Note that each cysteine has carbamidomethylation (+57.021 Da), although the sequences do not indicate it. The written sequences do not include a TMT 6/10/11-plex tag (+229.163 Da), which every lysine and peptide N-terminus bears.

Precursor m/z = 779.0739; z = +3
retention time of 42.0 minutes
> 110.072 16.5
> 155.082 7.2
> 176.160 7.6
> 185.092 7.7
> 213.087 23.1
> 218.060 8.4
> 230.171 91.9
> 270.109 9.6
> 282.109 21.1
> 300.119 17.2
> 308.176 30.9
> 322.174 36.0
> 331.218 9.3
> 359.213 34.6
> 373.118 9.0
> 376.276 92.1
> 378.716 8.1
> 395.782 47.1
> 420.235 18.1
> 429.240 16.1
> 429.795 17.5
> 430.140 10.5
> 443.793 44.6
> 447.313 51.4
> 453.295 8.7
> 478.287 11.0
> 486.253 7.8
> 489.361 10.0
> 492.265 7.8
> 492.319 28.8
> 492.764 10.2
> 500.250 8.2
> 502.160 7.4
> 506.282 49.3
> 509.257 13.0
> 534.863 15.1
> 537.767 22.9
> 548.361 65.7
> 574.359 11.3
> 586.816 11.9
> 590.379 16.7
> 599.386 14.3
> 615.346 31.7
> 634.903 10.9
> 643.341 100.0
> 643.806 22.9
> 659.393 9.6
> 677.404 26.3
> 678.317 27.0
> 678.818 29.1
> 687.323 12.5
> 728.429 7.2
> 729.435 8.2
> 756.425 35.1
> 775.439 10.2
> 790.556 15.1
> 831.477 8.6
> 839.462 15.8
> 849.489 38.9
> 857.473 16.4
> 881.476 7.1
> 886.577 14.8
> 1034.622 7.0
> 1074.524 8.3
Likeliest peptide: EFHITCGPDSLATETAK
Estimated confidence: almost certain, 99%
PTMs: only the fixed ones | Chemical formula: C96[13C]8H165N23[15N]2O33S | Precursor mass error: +2.9 ppm | Matched intensity: 73% | Cleavages seen: 14 of 16 | Organism: Mus musculus
Ion assignments: 110.072 (imm. H), 155.082 (internal-GP), 185.092 (internal-PD-28), 213.087 (internal-PD), 218.060 (internal-CG), 230.171 (cleaved tag), 270.109 (internal-GPD), 282.109 (internal-PDS-18), 300.119 (internal-PDS), 322.174 (b3(2+)), 331.218 (a1), 359.213 (b1), 376.276 (y1), 378.716 (b4(2+)), 420.235 (b5-18(2+)), 429.240 (b5(2+)), 430.140 (internal-CGPD), 447.313 (y2), 478.287 (a2), 500.250 (b6-18(2+)), 506.282 (b2), 509.257 (b6(2+)), 537.767 (b7(2+)), 548.361 (y3), 615.346 (a3), 643.341 (b3), 643.806 (b9(2+)), 659.393 (y4-18), 677.404 (y4), 678.317 (b10-18(2+)), 678.818 (b10-18(2+) 13C), 687.323 (b10(2+)), 728.429 (a4), 756.425 (b4), 831.477 (y6-18), 839.462 (b5-18), 849.489 (y6), 857.473 (b5), 1074.524 (b7)

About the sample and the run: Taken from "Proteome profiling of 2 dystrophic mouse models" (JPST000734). Derived from Mus musculus. The sample: strain: C57BL/6 background; material: tibialis anterior muscle; health: mixed: healthy and Duchenne muscular dystrophy models; time: 80 weeks of age; multiplexed genotypes: wild type, mdx, mdx52 (3 mice each); fraction: IEF fraction 53. Enzyme used for proteolysis: trypsin. Instrument = Q Exactive; fragmentation = HCD.